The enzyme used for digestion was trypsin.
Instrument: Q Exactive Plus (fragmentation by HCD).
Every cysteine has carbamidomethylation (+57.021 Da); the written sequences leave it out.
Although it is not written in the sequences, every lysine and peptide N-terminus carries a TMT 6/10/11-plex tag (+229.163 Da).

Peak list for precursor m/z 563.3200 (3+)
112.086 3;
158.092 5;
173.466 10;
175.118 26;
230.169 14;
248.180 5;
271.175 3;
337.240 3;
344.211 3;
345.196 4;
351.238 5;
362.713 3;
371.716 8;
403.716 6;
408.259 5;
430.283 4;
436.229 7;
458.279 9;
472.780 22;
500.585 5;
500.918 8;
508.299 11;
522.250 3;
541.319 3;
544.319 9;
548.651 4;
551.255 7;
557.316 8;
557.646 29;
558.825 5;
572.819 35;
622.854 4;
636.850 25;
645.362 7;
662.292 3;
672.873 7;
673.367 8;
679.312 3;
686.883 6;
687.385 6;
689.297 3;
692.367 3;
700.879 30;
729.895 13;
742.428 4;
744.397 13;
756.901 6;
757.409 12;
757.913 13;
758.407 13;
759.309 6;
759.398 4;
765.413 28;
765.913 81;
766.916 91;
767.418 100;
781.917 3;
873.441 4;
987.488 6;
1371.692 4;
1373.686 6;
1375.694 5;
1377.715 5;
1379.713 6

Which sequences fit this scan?
NKNEAEQQLR (almost certain)

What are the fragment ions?
ion	m/z
imm(R-NH3)	112.086
y1-NH3	158.092
y1	175.118
intact tag	230.169
y2-NH3	271.175
b1	344.211
b2(2+)	351.238
b3(2+)	408.259
b4(2+)	472.780
b5(2+)	508.299
y4	544.319
prec-H2O(3+)	557.316
prec-NH3(3+)	557.646
b6(2+)	572.819
b7(2+)	636.850
y9(2+)	672.873
y5	673.367
b8-NH3(2+)	692.367
b8(2+)	700.879
y6	744.397
y7	873.441
y8	987.488

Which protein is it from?
Putative GATA zinc finger protein (CTHT_0039030, G0S3V6, Chaetomium thermophilum), residues 560 to 569.

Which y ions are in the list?
y1, y4, y5, y6, y7, y8 and y9.

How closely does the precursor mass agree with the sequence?
Since the calculated m/z is 563.3212, the error works out to -2.2 ppm.